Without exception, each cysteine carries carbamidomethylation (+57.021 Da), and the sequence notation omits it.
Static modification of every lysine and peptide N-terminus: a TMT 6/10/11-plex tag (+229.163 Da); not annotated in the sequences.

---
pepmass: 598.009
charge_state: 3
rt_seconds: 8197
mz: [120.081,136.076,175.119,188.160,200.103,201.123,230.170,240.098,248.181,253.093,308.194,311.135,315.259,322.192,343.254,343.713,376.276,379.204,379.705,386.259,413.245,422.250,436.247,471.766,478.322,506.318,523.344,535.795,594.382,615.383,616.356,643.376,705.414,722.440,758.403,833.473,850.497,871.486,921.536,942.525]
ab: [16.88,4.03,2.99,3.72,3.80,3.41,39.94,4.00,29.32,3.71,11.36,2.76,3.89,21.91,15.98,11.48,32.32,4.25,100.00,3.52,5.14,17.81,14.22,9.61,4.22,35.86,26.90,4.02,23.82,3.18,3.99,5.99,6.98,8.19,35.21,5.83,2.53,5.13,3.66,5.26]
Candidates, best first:
1) LYHDIAQQAFK (confident)
Modified residues: only the fixed ones; Intensity explained: 81%; Bonds covered: 10 of 10; From protein: Eukaryotic translation initiation factor 3 subunit A (EIF3A, Q14152); Protein positions: 173-183; Protein's organism: Homo sapiens
Fragment ions: 376.276 = y1 | 523.344 = y2 | 594.382 = y3 | 722.440 = y4 | 850.497 = y5 | 921.536 = y6 | 343.254 = b1 | 506.318 = b2 | 643.376 = b3 | 322.192 = b3^2 | 758.403 = b4 | 379.705 = b4^2 | 871.486 = b5 | 436.247 = b5^2 | 942.525 = b6 | 471.766 = b6^2 | 535.795 = b7^2 | 705.414 = y4-NH3 | 833.473 = y5-NH3 | 315.259 = a1 | 478.322 = a2 | 615.383 = a3 | 200.103 = int AQ | 253.093 = int HD | 120.081 = imm. F | 136.076 = imm. Y | 230.170 = intact tag

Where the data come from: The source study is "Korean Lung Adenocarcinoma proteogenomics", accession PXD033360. Sample organism: Homo sapiens. Sample conditions: material: lung tissue; clinical group: never-smoker lung adenocarcinoma without EGFR or ALK alteration; extract: tryptic peptides, high-pH reversed-phase fraction, global proteome; fraction: 4. Protease for the digest: trypsin. Instrument = Q Exactive; fragmentation = HCD.